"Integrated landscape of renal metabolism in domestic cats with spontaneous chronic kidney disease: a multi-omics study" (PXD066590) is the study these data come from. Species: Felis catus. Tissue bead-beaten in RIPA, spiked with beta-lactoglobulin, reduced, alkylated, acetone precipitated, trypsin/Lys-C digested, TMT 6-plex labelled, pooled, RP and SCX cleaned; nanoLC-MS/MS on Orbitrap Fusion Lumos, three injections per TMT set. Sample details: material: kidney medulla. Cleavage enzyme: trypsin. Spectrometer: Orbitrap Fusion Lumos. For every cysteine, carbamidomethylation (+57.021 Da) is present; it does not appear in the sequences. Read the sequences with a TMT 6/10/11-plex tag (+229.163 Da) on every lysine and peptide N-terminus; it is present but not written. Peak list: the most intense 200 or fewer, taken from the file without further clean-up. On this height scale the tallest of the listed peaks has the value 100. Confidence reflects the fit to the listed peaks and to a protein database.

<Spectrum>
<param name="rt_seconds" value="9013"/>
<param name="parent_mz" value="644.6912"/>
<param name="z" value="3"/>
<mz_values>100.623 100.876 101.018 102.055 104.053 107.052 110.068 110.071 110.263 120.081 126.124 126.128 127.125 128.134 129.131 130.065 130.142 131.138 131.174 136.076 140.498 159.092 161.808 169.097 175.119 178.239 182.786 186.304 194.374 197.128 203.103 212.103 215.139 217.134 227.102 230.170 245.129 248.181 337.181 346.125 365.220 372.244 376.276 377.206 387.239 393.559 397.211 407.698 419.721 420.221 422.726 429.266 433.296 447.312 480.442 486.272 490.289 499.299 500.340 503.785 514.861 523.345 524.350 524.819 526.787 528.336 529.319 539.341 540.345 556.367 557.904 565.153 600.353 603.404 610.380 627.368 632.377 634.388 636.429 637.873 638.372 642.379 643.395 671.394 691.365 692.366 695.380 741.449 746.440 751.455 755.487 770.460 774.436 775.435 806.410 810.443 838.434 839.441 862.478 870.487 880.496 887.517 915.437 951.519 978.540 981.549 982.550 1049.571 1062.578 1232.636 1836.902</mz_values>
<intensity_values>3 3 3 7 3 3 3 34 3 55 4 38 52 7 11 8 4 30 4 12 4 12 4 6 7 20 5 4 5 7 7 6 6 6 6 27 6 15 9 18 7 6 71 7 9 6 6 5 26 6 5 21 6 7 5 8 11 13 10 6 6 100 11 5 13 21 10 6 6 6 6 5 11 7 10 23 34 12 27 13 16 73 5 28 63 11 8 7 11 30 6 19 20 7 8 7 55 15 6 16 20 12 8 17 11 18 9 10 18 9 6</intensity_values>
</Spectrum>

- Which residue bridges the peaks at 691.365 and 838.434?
  It works out to 147.069, which fits phenylalanine (F) (residue mass 147.068).

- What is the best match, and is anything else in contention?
  M[Oxidation]LSNFLTEDLFK (near certain)

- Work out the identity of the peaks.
  523.35 y2; 376.28 y1; 691.37 b4; 120.08 F immonium; 838.43 b5; 127.13 reporter ion; 126.13 reporter ion; 131.14 reporter ion; 751.46 y4; 636.43 y3; 230.17 intact tag; 627.37 b4-CH4SO; 774.44 b5-CH4SO; 880.50 y5; 346.13 TED internal; 981.55 y6; 951.52 b6; 839.44 b5 isotope; 887.52 b6-CH4SO; 129.13 reporter ion; 524.35 y2 isotope; 692.37 b4 isotope; 490.29 b2; 982.55 y6 isotope; 1232.64 b9-CH4SO; 102.06 E immonium; 128.13 reporter ion; 810.44 a5; 377.21 b1; 775.44 b5-CH4SO isotope; 130.14 reporter ion; 126.12 reporter ion; 104.05 M immonium

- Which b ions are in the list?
  b1, b2, b4, b5 and b6.

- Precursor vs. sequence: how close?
  Since the calculated m/z is 644.6899, the error works out to +2.0 ppm.

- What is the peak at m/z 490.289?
  That's b2 at m/z 490.289, in other words the first 2 residues (ML), charge 1+.